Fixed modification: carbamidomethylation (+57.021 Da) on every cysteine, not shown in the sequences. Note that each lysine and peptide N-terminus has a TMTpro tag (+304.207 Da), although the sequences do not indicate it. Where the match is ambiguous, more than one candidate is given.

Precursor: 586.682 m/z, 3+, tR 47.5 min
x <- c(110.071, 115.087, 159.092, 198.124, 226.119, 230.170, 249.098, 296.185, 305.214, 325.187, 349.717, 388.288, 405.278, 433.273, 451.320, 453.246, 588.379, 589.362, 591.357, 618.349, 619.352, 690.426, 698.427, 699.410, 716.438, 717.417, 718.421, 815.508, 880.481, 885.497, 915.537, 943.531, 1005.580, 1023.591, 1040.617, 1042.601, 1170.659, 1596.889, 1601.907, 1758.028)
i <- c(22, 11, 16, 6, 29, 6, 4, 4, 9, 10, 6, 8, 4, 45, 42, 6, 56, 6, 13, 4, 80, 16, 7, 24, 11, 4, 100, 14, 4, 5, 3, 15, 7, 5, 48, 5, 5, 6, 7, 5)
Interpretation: QWVPQVQHK
Estimated confidence: 0.99
Mods: only the fixed ones
Chemical formula: C69[13C]14H130N18[15N]4O19
Theoretical neutral mass: 1757.0234 Da
Species: Rattus norvegicus
Neutral mass: 1757.024 Da
Fragment assignments:
imm(H) 110.071
imm(W) 159.092
internal PQ-CO 198.124
internal PQ 226.119
intact tag 305.214
internal VPQ 325.187
a_1+ 405.278
b_1+ 433.273
y_1+ 451.320
internal PQVQ 453.246
y_2+ 588.379
a_2+ 591.357
b_2+ 619.352
a_3+ 690.426
y_3-H2O+ 698.427
y_3-NH3+ 699.410
y_3+ 716.438
b_3+ 718.421
y_4+ 815.508
a_5+ 915.537
b_5+ 943.531
y_6-NH3+ 1023.591
y_6+ 1040.617
b_6+ 1042.601
b_7+ 1170.659
prec+ 1758.028

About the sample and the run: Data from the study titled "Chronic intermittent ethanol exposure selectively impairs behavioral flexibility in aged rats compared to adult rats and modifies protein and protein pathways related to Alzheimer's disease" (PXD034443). The biological material was derived from Rattus norvegicus. Experimental condition: material: hippocampus; time: young adult (8 weeks old at start); tmt mix: ethanol gavage and water gavage rats; fraction: 14. Digest: trypsin. Measured on Q Exactive HF.